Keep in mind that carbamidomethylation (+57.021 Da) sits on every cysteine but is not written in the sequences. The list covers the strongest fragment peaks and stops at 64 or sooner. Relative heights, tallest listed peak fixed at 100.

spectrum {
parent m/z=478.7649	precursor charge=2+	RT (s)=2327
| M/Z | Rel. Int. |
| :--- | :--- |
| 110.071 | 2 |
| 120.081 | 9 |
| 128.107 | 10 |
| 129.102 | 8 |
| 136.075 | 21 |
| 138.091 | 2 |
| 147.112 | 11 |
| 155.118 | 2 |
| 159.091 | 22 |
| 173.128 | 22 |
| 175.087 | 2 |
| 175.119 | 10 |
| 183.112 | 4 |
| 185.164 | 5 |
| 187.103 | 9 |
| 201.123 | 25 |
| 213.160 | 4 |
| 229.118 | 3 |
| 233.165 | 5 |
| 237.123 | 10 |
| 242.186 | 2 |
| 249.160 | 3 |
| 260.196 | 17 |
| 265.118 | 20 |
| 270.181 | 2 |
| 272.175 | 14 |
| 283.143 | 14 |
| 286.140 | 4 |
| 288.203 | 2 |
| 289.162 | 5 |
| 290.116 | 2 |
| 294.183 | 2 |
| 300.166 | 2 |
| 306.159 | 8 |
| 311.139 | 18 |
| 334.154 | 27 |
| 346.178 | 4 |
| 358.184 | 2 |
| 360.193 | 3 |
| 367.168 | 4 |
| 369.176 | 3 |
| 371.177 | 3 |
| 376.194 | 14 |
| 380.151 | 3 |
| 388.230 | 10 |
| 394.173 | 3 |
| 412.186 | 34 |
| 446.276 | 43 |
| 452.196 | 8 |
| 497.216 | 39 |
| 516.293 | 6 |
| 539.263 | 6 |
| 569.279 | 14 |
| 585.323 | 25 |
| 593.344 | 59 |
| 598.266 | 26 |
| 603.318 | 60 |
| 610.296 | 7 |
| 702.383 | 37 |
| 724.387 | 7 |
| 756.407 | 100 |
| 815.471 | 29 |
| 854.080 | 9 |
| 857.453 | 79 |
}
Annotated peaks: 147.112 -> y1 +K, 260.196 -> y2 +I, 446.276 -> y3 +W, 593.344 -> y4 +F, 756.407 -> y5 +Y, 857.453 -> y6 +T, 201.123 -> b2 +VT, 129.102 -> y1-H2O, 242.186 -> y2-H2O, 183.112 -> b2-H2O, 346.178 -> b3-H2O, 173.128 -> a2, 237.123 -> int TY-CO, 265.118 -> int TY, 283.143 -> int YF-CO, 306.159 -> int FW-CO, 311.139 -> int YF, 334.154 -> int FW, 394.173 -> int TYF-H2O, 412.186 -> int TYF, 497.216 -> int YFW, 598.266 -> int TYFW, 120.081 -> imm(F), 136.075 -> imm(Y), 159.091 -> imm(W)
Proposed peptide: VTYFWIK
Match probability: 0.99
Error: -1.6 ppm
Intensity explained: 65%
Bonds covered: 6 of 6
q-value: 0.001

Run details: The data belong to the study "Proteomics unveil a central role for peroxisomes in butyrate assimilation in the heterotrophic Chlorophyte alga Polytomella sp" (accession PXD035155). The analysed material came from Polytomella sp. SAG 198.80. The sample: strain: SAG 198.80; material: cells; medium: HBP medium with butyrate (1 gC/L); time: exponential growth phase. Proteins were subjected to digestion with trypsin. Which instrument? Q Exactive HF.